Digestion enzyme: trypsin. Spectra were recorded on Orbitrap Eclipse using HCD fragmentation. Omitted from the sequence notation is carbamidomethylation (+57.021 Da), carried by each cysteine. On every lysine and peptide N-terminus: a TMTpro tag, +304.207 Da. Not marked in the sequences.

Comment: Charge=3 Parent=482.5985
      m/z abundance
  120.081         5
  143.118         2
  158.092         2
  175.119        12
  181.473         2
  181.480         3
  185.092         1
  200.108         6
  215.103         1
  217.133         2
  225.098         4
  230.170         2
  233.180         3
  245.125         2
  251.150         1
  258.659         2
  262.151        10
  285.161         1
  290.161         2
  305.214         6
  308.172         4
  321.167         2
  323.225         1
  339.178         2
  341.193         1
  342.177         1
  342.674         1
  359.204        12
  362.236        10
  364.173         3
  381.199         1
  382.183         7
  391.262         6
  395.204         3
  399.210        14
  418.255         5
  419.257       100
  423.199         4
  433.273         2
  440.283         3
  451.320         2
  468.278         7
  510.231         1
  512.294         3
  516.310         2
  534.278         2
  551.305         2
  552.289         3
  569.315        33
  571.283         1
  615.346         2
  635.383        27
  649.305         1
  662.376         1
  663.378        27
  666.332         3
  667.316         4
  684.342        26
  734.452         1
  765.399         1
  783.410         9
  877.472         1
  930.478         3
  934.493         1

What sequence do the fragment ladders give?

Precursor neutral mass is 1444.774 Da (m/z 482.5985, charge state 3+).

The y series goes from the C-terminus, and its starting value is water plus a proton (19.018):
y1 175.119: +156.101 = R
y2 262.151: +87.032 = S
y3 399.210: +137.059 = H
y4 512.294: +113.084 = L/I
y5 569.315: +57.021 = G
y6 684.342: +115.027 = D
y7 783.410: +99.068 = V
y8 930.478: +147.068 = F
Taking the last y ion from MH+ leaves 515.30 = possibly N + P, after taking off the terminal +304.21

b ions in order from the N-terminus, measured from a proton (1.007):
b1 362.236: +361.229 = G with the terminal +304.21
b2 419.257: +57.021 = G
b3 516.310: +97.053 = P
b4 663.378: +147.068 = F
b6 877.472: +214.094 = possibly D + V
b7 934.493: +57.021 = G

The matched peptide is GGPFVDGIHSR, calculated mass 1444.775 Da. The masses do not tell L from I, so that choice is not read from the ladders.

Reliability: 0.99
Annotated peaks: y1 175.119, y2 262.151, y3 399.210, y3++ 200.108, y4 512.294, y5 569.315, y5++ 285.161, y6 684.342, y6++ 342.674, y7 783.410, y8 930.478, b1 362.236, b2 419.257, b3 516.310, b4 663.378, b6 877.472, b7 934.493, y1-NH3 158.092, y2-NH3 245.125, y3-H2O 381.199, y3-NH3 382.183, y5-H2O 551.305, y5-NH3 552.289, y6-H2O 666.332, y6-NH3 667.316, y7-H2O 765.399, a2 391.262, a4 635.383, int(VD) 215.103, int(HS) 225.098, int(IH) 251.150, int(GIH) 308.172, int(GIHS) 395.204, int(DGIH) 423.199, imm. F 120.081, cleaved tag 305.214